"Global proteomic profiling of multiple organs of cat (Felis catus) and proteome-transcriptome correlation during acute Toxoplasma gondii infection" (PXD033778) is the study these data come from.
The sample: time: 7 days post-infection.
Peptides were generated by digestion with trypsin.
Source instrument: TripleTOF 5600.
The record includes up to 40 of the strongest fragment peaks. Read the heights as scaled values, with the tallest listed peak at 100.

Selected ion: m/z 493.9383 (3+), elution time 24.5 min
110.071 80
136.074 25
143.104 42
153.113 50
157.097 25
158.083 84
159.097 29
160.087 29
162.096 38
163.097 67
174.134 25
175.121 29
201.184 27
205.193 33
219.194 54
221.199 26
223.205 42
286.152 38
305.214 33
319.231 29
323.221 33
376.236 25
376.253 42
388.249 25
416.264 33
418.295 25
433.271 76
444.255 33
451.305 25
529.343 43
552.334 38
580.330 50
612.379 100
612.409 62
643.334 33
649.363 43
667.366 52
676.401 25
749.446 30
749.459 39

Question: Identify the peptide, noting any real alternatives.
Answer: [iTRAQ8plex]-AGFSHM[Oxidation]LIQR (very strong, 99%)

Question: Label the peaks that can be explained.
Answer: 612.379 -> y5-CH4SO, 110.071 -> imm H, 433.271 -> b2, 667.366 -> b4, 580.330 -> b3, 529.343 -> y4, 649.363 -> b4-H2O, 376.253 -> b1, 286.152 -> y2-NH3, 552.334 -> a3, 305.214 -> whole tag, 416.264 -> y3, 749.446 -> y6-CH4SO, 175.121 -> y1

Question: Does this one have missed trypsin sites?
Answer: No missed sites.

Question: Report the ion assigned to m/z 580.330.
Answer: For m/z 580.330, the assignment is b3: the first 3 residues (AGF), charge 1+.

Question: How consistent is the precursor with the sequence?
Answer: Compared with the calculated m/z (493.9396), the error amounts to -2.7 ppm.